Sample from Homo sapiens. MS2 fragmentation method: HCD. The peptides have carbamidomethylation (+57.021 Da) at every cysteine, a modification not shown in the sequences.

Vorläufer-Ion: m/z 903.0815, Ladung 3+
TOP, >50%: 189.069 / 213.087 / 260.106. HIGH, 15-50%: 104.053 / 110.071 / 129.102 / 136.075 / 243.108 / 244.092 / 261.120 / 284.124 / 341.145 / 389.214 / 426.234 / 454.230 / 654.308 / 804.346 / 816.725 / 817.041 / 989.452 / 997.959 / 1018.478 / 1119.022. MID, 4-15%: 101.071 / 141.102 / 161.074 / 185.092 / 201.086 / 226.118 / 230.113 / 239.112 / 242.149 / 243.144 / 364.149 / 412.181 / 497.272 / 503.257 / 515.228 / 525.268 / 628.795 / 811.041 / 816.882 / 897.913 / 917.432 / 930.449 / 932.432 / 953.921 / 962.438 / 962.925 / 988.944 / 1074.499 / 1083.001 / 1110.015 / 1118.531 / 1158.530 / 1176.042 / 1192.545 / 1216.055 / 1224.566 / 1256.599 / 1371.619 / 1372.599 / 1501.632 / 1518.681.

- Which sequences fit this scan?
  MGAPDAGLAEYLFDTHTLGN[+0.9840]ENKQN (prob. 0.90) or MGAPDAGLAEYLFDTHTLGNEN[+0.9840]KQN (prob. 0.05)
The peaks do not settle the modification site.

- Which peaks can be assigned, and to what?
  101.071 = imm. Q | 104.053 = imm. M | 110.071 = imm. H | 136.075 = imm. Y | 161.074 = a2 | 185.092 = internal-PD-CO | 189.069 = b2 | 201.086 = internal-AE | 213.087 = internal-PD | 226.118 = internal-GAP | 239.112 = internal-TH | 242.149 = internal-AGL | 243.108 = y2-H2O | 243.144 = internal-NK | 244.092 = y2-NH3 | 260.106 = b3 | 261.120 = y2 | 284.124 = internal-APD | 341.145 = internal-GAPD | 364.149 = internal-AEY | 389.214 = y3 | 454.230 = internal-PDAGL | 503.257 = y4 | 525.268 = internal-PDAGLA | 628.795 = y11^2+ | 804.346 = y7 | 897.913 = y15^2+ | 917.432 = y8 | 953.921 = y16-NH3^2+ | 962.438 = y16^2+ | 988.944 = y17-H2O^2+ | 989.452 = y17-NH3^2+ | 997.959 = y17^2+ | 1018.478 = y9 | 1074.499 = y19-NH3^2+ | 1083.001 = y19^2+ | 1110.015 = y20-NH3^2+ | 1118.531 = y20^2+ | 1176.042 = y21^2+ | 1216.055 = y22-NH3^2+ | 1224.566 = y22^2+ | 1371.619 = y12 | 1518.681 = y13

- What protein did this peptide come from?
  Ferritin, mitochondrial (FTMT, Q8N4E7), residues 218 to 242.